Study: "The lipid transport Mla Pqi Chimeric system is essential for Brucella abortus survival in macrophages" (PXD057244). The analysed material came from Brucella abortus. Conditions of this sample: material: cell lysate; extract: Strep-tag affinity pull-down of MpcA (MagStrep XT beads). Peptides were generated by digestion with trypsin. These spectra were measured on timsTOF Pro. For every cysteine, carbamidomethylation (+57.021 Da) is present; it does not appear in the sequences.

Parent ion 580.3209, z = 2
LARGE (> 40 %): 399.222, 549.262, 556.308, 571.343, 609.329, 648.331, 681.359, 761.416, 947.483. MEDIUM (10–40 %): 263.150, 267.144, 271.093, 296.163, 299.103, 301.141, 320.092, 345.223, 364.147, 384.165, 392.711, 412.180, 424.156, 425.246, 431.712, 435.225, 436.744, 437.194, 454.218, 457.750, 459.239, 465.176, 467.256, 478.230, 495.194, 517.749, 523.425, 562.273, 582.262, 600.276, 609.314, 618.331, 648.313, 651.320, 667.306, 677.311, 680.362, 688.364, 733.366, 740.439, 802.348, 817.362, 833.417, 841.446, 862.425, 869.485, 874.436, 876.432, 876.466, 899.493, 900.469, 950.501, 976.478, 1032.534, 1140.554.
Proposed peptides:
  LVADIVATSDR, almost certain
Mods: none
Calculated mass: 1158.6245 Da
Precursor error: +2.4 ppm
Organism: Brucella abortus
Stretches of unproven order: L1-V2, T8-R11
Explained peaks: 399.22 (b4), 478.23 (y4), 549.26 (y5), 648.33 (y6), 761.42 (y7), 876.43 (y8), 947.48 (y9)